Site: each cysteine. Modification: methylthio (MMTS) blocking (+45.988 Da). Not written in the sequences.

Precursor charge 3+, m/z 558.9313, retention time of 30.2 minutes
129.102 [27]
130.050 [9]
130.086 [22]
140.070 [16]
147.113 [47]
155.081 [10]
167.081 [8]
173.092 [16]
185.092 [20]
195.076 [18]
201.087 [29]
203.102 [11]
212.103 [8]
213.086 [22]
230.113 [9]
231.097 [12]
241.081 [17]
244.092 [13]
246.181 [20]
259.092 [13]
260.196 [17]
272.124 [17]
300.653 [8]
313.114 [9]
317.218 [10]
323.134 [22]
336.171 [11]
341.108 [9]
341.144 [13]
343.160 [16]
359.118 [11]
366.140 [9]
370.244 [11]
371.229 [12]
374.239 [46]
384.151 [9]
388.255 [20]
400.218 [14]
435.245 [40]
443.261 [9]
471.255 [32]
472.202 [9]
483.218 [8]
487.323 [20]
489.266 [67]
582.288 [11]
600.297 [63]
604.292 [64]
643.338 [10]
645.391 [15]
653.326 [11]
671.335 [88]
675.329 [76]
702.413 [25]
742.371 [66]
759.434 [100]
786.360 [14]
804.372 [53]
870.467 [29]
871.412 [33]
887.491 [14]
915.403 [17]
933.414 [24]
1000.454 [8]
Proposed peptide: KAEAAEAAEEADN[+0.9840]GAVK (confidence 99%)
Elemental formula: C68H111N19O30
Theoretical neutral mass: 1673.7744 Da
Error: -1.4 ppm
Matched peaks: 671.335 -> b7, 675.329 -> y7, 489.266 -> y5, 742.371 -> b8, 604.292 -> y6, 600.297 -> b6, 804.372 -> y8, 147.113 -> y1, 374.239 -> y4, 871.412 -> b9, 471.255 -> b5, 201.087 -> internal AE, 129.102 -> y1-18, 933.414 -> y9, 130.086 -> y1-17, 246.181 -> y2, 241.081 -> internal EE-18, 915.403 -> y9-18, 272.124 -> internal AEA, 343.160 -> internal AEAA, 173.092 -> internal AE-28, 786.360 -> y8-18, 400.218 -> b4, 259.092 -> internal EE, 244.092 -> internal N[+0.9840]GA, 231.097 -> internal EE-28, 336.171 -> b7^2, 653.326 -> b7-18, 359.118 -> internal ADN[+0.9840]G, 582.288 -> b6-18, 317.218 -> y3, 643.338 -> a7, 443.261 -> a5, 1000.454 -> b10, 300.653 -> b6^2

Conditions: Organism(s): Marchantia polymorpha. The digesting enzyme was trypsin. Acquired on Orbitrap Exploris 480 with HCD.